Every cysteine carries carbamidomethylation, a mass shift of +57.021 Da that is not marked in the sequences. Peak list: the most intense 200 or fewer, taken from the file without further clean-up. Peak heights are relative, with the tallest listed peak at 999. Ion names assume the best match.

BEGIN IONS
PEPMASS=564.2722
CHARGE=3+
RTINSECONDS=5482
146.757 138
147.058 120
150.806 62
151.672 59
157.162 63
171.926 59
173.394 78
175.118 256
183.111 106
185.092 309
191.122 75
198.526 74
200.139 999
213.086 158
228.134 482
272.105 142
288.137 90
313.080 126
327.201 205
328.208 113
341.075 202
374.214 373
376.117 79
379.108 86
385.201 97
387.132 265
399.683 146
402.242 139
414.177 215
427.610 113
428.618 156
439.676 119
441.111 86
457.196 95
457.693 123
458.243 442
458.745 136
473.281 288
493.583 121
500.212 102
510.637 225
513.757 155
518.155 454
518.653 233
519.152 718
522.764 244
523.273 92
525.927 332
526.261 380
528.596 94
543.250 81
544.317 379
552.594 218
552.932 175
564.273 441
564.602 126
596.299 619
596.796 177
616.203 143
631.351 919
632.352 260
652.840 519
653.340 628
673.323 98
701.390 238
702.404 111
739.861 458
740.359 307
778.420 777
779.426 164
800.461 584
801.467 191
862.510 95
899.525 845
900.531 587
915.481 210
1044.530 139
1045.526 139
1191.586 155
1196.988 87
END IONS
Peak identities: no assignments
Proposed sequence: no confident match
Neutral mass: 1689.795 Da

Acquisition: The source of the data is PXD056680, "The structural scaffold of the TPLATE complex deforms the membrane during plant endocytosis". The sample analysed here came from Arabidopsis thaliana. Enzymatic digestion was performed using trypsin.